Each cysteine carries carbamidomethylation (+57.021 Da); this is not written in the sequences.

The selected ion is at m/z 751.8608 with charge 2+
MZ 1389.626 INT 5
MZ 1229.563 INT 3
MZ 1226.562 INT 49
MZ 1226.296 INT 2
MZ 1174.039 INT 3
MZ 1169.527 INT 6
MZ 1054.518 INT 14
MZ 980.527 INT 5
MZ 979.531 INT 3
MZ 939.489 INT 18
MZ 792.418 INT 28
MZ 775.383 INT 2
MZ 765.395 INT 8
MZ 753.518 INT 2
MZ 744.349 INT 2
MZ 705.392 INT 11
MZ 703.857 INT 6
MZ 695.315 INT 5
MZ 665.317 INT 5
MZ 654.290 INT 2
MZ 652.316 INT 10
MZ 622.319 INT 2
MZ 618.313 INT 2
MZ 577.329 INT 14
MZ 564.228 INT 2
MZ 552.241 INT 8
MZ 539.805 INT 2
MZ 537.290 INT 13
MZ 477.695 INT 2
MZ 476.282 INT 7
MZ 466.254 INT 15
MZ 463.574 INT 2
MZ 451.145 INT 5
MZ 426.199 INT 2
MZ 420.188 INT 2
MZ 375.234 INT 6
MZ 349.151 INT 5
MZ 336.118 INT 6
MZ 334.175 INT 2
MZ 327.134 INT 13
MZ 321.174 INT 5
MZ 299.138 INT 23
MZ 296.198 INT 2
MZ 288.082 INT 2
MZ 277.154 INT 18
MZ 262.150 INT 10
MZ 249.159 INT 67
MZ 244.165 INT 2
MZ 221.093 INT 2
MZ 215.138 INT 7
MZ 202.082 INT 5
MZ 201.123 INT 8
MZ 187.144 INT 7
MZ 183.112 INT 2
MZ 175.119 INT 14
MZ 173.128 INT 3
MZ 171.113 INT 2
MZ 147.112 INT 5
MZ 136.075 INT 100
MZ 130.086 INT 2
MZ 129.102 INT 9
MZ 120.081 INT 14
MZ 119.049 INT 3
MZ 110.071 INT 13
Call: LYGN(deam)DFSQTTISR
How sure: secure, 99%
Mods: deamidation on N4 | Formula: C65H99N17O24 | Theoretical neutral mass: 1501.7049 Da | Precursor error: +1.4 ppm | Explained intensity: 68% | Measured neutral mass: 1501.707 Da
Interpreted peaks:
- imm F, 120.081
- imm Y, 136.075
- internal IS-CO, 173.128
- y1, 175.119
- internal IS-H2O, 183.112
- internal TI-CO, 187.144
- internal IS, 201.123
- internal TI, 215.138
- internal YG, 221.093
- a2, 249.159
- y2, 262.150
- b2, 277.154
- internal GN(deam)D, 288.082
- b3, 334.175
- internal YGN(deam), 336.118
- y3, 375.234
- internal YGN(deam)D, 451.145
- y4, 476.282
- b5, 564.228
- y5, 577.329
- y12++, 695.315
- y6, 705.392
- y7, 792.418
- y8, 939.489
- y9, 1054.518
- y11, 1226.562
- y12, 1389.626

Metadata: Organism(s): Homo sapiens. Conditions of this sample: strain: K562; treatment: none (nuclear proteome); extract: nuclear extract, FASP digest; method: label-free, SAX fractionation; fraction: SAX pH 6. Protein digestion was performed with trypsin. The fragments were produced by HCD.